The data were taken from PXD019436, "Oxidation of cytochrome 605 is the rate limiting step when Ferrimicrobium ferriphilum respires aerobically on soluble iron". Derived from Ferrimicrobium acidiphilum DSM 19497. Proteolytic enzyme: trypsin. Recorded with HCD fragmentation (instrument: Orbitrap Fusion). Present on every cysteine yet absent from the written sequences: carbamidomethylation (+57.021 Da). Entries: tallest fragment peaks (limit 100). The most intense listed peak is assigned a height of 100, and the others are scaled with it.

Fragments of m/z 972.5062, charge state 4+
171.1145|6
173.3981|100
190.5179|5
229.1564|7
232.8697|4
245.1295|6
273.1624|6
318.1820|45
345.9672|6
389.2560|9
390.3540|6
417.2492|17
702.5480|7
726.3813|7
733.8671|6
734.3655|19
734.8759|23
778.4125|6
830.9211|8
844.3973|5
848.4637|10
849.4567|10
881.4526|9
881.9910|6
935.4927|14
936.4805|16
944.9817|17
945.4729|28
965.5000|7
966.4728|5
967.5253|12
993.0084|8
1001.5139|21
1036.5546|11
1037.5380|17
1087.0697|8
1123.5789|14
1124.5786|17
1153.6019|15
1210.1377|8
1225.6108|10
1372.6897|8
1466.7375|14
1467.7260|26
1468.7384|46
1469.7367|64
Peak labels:
778.4125 y6
849.4567 y7
936.4805 y8
1037.5380 y9
1124.5786 y10
1225.6108 y11
1372.6897 y12
1469.7367 y13
1087.0697 y19++
171.1145 b2
318.1820 b3
417.2492 b4
965.5000 b19++
1467.7260 b28-NH3++
389.2560 a4
Match: AVFVPNASYSGPVKPSLSQFVELPFTSTSAEFN(+0.98)VLR
Estimated probability: 65%
Could also be: AVFVPNASYSGPVKPSLSQ(+0.98)FVELPFTSTSAEFNVLR - 5%; AVFVPN(+0.98)ASYSGPVKPSLSQFVELPFTSTSAEFNVLR - 5%; something unlisted - 25%
Neutral mass: 3885.996 Da